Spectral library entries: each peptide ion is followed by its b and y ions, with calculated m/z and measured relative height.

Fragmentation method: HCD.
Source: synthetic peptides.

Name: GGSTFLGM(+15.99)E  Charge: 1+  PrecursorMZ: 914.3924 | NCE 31
202.082 [100] = b3
295.096 [709] = y2
303.130 [120] = b4
352.117 [729] = y3
450.198 [480] = b5
465.201 [999] = y4
563.282 [140] = b6
612.270 [370] = y5
620.304 [120] = b7
767.339 [80] = b8

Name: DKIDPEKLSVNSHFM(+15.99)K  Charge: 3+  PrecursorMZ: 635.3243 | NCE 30
147.113 [194] = y1
244.129 [500] = b2
294.148 [139] = y2
357.213 [333] = b3
439.713 [28] = y7++
441.217 [111] = y3
472.240 [416] = b4
483.229 [55] = y8++
513.777 [55] = b9++
539.771 [55] = y9++
578.276 [83] = y4
603.819 [194] = y10++
665.308 [83] = y5
698.336 [111] = b6
716.866 [999] = y12++
732.378 [55] = b13++
774.380 [527] = y13++
779.350 [194] = y6
826.430 [111] = b7
830.922 [527] = y14++
878.419 [111] = y7
879.430 [83] = b15++
939.515 [28] = b8
965.451 [278] = y8
1026.547 [28] = b9
1078.535 [139] = y9

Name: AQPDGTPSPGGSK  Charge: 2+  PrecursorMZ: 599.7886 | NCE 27
200.103 [270] = b2
445.241 [20] = y5
500.241 [999] = y11++
570.252 [20] = b6
629.325 [150] = y7
787.394 [60] = y9
902.421 [30] = y10
999.474 [629] = y11

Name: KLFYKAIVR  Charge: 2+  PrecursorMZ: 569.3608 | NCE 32
175.119 [370] = y1
242.186 [82] = b2
274.187 [41] = y2
375.237 [55] = y6++
387.271 [41] = y3
389.255 [41] = b3
448.771 [205] = y7++
458.309 [287] = y4
505.313 [150] = y8++
552.318 [110] = b4
586.404 [329] = y5
749.467 [520] = y6
896.535 [999] = y7
1009.619 [438] = y8